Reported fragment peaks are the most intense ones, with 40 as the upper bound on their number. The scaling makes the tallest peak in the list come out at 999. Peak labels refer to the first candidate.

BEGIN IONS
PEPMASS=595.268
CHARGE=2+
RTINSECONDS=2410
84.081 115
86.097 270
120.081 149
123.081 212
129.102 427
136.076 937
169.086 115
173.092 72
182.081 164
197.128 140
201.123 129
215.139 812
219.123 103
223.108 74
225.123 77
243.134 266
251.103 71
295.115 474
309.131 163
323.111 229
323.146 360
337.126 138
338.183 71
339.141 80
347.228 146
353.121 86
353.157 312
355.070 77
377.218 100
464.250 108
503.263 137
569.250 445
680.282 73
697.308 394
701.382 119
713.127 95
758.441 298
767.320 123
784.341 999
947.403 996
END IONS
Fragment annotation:
- 784.341: y6
- 947.403: y7
- 136.076: immonium Y
- 215.139: a2
- 569.250: y4
- 697.308: y5
- 86.097: immonium L/I
- 243.134: b2
- 182.081: y1
- 767.320: y6-NH3
- 225.123: b2-H2O
- 223.108: int(YS-CO)
- 680.282: y5-NH3
- 251.103: int(YS)
- 338.183: y2
Call: EIYSQCQRY (99%)
Chemical formula: C51H76N14O17S; Theoretical neutral mass: 1188.5234 Da; Source protein: Nesprin-1 (SYNE1, Q8NF91); Position in protein: 4990-4998; Protein's organism: Homo sapiens; Observed mass: 1188.521 Da; Residues whose order the peaks leave open: E1-I2, C6-Q7

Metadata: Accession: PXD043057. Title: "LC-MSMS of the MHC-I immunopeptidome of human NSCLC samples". The sample was prepared from Homo sapiens. Recorded for this sample: material: lung tumor tissue; clinical group: non-small cell lung carcinoma; extract: MHC class I immunoprecipitation (W6/32), eluted peptides. Protease: none. What were the spectra measured on? orbitrap.